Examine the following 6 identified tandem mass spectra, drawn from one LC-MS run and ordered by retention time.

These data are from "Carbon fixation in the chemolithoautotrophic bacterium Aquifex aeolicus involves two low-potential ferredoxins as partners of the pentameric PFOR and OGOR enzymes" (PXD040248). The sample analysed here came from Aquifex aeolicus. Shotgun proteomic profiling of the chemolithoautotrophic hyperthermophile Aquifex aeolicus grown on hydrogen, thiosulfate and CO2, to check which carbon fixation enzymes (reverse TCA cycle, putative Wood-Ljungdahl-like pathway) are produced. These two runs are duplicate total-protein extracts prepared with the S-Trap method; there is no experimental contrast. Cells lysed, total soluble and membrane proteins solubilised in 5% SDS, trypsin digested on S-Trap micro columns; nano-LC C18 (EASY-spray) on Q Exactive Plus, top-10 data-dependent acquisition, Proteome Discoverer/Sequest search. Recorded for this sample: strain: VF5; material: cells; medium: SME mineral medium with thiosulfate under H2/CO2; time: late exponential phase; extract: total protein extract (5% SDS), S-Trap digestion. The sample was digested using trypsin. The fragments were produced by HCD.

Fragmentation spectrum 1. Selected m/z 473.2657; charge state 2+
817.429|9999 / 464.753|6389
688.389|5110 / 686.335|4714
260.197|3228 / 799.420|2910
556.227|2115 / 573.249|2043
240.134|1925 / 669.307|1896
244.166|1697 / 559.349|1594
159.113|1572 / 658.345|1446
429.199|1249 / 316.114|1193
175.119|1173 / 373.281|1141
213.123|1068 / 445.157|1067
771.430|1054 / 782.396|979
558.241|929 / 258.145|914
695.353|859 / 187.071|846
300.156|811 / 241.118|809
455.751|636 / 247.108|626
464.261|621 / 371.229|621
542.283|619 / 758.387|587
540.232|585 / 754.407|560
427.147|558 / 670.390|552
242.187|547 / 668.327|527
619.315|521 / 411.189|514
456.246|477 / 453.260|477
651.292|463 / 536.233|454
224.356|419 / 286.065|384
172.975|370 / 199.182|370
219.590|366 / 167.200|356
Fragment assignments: {"y2": 260.197, "y3": 373.281, "y5": 559.349, "y6": 688.389, "y7": 817.429, "b2": 258.145, "b5": 573.249, "b6": 686.335, "b7": 799.420, "y2-H2O": 242.187, "b2-H2O": 240.134, "b2-NH3": 241.118, "b5-NH3": 556.227, "b6-H2O": 668.327, "b6-NH3": 669.307, "b7-NH3": 782.396, "a6": 658.345, "a7": 771.430, "p-H2O++": 464.261, "p-NH3++": 464.753, "int EG": 187.071, "int GEI": 300.156, "int EEG": 316.114, "int EGEI": 429.199, "int EEGE": 445.157}
ID: KEEGEILK
Certainty: high
Theoretical neutral mass: 944.5179 Da
Matched intensity: 76%
Cleavages seen: 6 of 7

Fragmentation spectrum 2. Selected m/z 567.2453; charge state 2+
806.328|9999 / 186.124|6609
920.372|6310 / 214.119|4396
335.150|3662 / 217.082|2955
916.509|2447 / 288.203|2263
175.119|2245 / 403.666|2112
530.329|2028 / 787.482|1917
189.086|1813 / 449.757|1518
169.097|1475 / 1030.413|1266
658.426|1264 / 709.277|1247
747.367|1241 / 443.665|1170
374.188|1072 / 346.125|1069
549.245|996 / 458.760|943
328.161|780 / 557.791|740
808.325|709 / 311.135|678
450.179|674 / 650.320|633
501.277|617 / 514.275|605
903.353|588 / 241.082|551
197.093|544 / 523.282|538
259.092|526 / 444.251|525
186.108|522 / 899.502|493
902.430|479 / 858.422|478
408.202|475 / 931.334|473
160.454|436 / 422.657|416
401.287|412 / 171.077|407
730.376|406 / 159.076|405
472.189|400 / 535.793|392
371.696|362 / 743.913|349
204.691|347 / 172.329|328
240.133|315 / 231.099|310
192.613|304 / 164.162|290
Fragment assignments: {"y1": 175.119, "y2": 335.150, "y3": 450.179, "y4": 549.245, "y5": 709.277, "y6": 806.328, "y6++": 403.666, "y7": 920.372, "b2": 214.119, "b3": 328.161, "y7-NH3": 903.353, "b2-NH3": 197.093, "b3-NH3": 311.135, "a2": 186.124, "int PC[Carbamidomethyl]VD": 472.189}
ID: NVNPC[Carbamidomethyl]VDC[Carbamidomethyl]R
Certainty: high
Theoretical neutral mass: 1132.4754 Da
Matched intensity: 52%
Cleavages seen: 7 of 8

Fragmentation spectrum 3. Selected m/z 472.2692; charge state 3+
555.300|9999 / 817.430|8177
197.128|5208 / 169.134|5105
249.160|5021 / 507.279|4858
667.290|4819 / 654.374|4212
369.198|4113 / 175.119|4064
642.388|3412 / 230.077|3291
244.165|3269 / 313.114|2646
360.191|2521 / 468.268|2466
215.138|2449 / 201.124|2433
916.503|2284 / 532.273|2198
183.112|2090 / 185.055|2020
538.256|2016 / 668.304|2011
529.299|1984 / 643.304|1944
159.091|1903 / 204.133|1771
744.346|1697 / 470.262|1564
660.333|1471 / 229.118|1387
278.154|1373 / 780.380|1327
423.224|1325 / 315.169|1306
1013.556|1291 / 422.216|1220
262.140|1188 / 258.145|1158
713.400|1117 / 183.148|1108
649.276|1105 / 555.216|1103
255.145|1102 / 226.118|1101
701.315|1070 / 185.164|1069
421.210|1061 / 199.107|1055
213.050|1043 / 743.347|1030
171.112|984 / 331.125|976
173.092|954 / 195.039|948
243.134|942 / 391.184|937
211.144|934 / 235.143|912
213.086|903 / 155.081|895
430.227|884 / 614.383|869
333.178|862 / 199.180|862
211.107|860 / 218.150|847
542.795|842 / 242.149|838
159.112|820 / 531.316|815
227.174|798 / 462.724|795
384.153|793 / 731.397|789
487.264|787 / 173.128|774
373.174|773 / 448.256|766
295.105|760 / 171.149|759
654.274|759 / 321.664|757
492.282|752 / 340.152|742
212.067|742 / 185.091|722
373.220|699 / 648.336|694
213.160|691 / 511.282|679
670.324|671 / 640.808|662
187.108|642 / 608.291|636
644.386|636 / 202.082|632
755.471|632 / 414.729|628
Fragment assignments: {"y2": 204.133, "y3": 333.178, "y5": 532.273, "y6": 660.333, "b5": 529.299, "b6": 642.388, "b7": 755.471, "y2-NH3": 187.108, "y3-H2O": 315.169, "y6-NH3": 643.304, "y6-H2O++": 321.664, "b2-NH3": 183.112, "b5-H2O": 511.282}
ID: KAESLLLQAQEGK
Certainty: fairly high
Theoretical neutral mass: 1413.7827 Da
Matched intensity: 12%
Cleavages seen: 6 of 12
Further peaks fit a co-eluting peptide: DNTAPVYVSVGHR, 3+, precursor 472.24. Ions: y1 175.119, b2 230.077, b3 331.125, y3 369.198, y4 468.268, y5 555.300, y6 654.374, y7 817.430, y8 916.503, y9 1013.556

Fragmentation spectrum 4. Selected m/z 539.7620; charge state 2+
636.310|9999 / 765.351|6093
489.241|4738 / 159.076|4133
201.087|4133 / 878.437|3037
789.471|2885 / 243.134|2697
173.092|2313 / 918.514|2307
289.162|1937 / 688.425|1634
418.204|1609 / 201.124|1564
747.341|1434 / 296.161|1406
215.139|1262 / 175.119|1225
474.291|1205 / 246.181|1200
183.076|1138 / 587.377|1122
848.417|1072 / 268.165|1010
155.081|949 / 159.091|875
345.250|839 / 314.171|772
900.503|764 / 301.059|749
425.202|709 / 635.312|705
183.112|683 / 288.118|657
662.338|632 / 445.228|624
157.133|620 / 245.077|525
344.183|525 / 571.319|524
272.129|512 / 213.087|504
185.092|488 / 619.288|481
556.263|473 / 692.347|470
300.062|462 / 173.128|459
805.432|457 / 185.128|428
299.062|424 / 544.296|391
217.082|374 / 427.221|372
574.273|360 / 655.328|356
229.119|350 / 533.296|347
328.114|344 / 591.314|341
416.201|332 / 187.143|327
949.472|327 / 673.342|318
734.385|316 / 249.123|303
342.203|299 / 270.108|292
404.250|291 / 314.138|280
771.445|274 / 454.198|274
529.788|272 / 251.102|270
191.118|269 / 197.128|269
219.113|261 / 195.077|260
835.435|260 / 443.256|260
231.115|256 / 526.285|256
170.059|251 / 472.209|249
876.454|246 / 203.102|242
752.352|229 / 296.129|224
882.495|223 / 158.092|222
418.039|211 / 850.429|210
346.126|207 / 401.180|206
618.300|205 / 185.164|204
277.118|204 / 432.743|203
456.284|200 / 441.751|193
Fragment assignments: {"y1": 175.119, "y2": 289.162, "y3": 418.204, "y4": 489.241, "y5": 636.310, "y6": 765.351, "y7": 878.437, "y8": 949.472, "b2": 201.087, "b3": 314.171, "y1-NH3": 158.092, "y3-NH3": 401.180, "y5-H2O": 618.300, "y5-NH3": 619.288, "y6-H2O": 747.341, "b2-H2O": 183.076, "b3-H2O": 296.161, "b4-H2O": 425.202, "a2": 173.092, "int AL-CO": 157.133, "int AL": 185.128, "int FA-CO": 191.118, "int LE-CO": 215.139, "int FA": 219.113, "int LE": 243.134, "int EF-CO": 249.123, "int EF": 277.118}
ID: EALEFAENR
Certainty: high
Theoretical neutral mass: 1077.5091 Da
Matched intensity: 53%
Cleavages seen: 8 of 8
Further peaks fit a co-eluting peptide: SAETTLEVVK, 2+, precursor 538.80. Ions: b2 159.076, y2 246.181, b3 288.118, y3 345.250, y4 474.291, y5 587.377, y6 688.425, y7 789.471, y8 918.514

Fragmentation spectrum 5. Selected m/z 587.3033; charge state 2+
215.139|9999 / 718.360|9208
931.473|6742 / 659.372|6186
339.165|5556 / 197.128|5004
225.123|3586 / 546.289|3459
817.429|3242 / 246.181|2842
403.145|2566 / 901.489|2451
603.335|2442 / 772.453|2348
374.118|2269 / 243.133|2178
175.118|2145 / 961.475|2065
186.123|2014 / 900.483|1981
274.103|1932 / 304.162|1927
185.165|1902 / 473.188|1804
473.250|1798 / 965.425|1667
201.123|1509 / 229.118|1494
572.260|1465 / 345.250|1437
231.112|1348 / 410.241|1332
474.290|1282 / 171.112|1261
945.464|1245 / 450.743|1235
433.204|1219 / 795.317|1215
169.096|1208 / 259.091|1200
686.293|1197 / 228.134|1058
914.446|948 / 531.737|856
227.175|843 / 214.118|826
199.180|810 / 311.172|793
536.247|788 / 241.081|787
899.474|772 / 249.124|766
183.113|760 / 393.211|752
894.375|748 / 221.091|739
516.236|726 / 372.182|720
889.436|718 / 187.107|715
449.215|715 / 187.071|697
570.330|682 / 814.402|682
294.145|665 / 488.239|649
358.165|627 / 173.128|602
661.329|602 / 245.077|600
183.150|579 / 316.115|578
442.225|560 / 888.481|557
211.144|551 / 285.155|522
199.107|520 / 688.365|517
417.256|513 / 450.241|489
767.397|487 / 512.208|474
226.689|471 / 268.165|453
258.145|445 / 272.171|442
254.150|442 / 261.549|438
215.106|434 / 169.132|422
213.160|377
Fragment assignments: {"y2": 246.181, "y3": 345.250, "y4": 474.290, "y5": 603.335, "y6": 718.360, "y7": 817.429, "y8": 931.473, "b2": 243.133, "y8-NH3": 914.446, "b2-H2O": 225.123, "b3-H2O": 339.165, "a2": 215.139, "int DEE": 374.118, "int LNVD": 442.225, "int VDEE": 473.188}
ID: ELNVDEEVVK
Certainty: high
Theoretical neutral mass: 1172.5925 Da
Matched intensity: 38%
Cleavages seen: 7 of 9
Further peaks fit a co-eluting peptide: SGEEIIIEER, 2+, precursor 587.80. Ions: y1 175.118, b3 274.103, y2 304.162, b4 403.145, y3 433.204, y4 546.289, y5 659.372, y6 772.453

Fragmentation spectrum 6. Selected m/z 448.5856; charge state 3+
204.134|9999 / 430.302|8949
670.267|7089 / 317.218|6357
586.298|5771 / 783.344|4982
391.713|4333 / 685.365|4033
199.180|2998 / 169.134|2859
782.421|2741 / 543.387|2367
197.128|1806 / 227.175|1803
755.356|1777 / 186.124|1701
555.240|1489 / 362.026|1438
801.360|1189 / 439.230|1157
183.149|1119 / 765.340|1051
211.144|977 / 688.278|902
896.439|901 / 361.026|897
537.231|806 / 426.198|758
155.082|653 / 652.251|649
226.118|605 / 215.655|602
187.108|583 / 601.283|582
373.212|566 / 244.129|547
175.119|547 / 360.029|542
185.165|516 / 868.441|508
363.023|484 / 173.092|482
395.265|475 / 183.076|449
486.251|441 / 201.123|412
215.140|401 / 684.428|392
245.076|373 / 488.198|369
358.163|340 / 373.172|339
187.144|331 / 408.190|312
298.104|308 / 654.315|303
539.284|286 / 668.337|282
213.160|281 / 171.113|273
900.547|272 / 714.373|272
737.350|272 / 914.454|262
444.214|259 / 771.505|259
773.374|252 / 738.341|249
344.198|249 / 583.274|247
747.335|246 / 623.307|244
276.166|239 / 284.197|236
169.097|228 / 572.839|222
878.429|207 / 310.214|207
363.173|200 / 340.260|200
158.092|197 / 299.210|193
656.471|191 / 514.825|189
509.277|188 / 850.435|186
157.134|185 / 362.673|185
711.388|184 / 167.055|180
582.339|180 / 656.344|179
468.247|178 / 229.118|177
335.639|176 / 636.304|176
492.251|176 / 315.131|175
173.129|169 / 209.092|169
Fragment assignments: {"y2": 204.134, "y3": 317.218, "y4": 430.302, "y4++": 215.655, "y5": 543.387, "y6": 656.471, "y7": 771.505, "y8": 900.547, "y9++": 514.825, "b4": 444.214, "b6": 688.278, "b7": 801.360, "b8": 914.454, "y2-H2O": 186.124, "y2-NH3": 187.108, "y3-H2O": 299.210, "b2-H2O": 183.076, "b3-H2O": 298.104, "b4-H2O": 426.198, "b5-H2O": 555.240, "b6-H2O": 670.267, "b6-H2O++": 335.639, "b8-H2O": 896.439, "a2": 173.092, "int IG": 171.113, "int LI-CO": 199.180, "int DL-CO": 201.123, "int LI": 227.175, "int DL": 229.118, "int DK": 244.129, "int ED": 245.076, "int LIG": 284.197, "int LIL": 340.260, "int EDL": 358.163, "int DKE": 373.172, "int DKED": 488.198}
ID: EADKEDLILIGK
Certainty: high
Theoretical neutral mass: 1342.7344 Da
Matched intensity: 51%
Cleavages seen: 8 of 11